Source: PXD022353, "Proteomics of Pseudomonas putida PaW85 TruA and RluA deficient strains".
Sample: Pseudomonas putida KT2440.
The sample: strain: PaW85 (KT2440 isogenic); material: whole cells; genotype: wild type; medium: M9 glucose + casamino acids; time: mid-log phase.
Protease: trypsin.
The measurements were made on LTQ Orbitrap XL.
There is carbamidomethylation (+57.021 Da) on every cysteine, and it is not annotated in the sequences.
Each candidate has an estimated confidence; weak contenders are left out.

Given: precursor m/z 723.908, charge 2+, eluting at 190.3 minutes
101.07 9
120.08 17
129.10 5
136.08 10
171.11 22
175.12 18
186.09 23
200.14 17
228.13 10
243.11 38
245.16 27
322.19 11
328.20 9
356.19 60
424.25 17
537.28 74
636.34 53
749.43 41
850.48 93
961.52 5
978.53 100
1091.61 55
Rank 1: LGGQLQTLVSQFR
Conf.: very high, 99%
Modifications: none
Chemical formula: C64H107N19O19
Bonds covered: 10 of 12
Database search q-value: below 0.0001
Species: Pseudomonas putida
Measured neutral mass: 1445.801 Da
Residues whose order the peaks leave open: L1-G2, S10-Q11
Peak annotations:
175.12  y1
322.19  y2
537.28  y4
636.34  y5
749.43  y6
850.48  y7
978.53  y8
1091.61  y9
171.11  b2
228.13  b3
356.19  b4
961.52  y8-NH3
200.14  a3
328.20  a4
186.09  GQ internal
243.11  GGQ internal
101.07  Imm-Q
120.08  Imm-F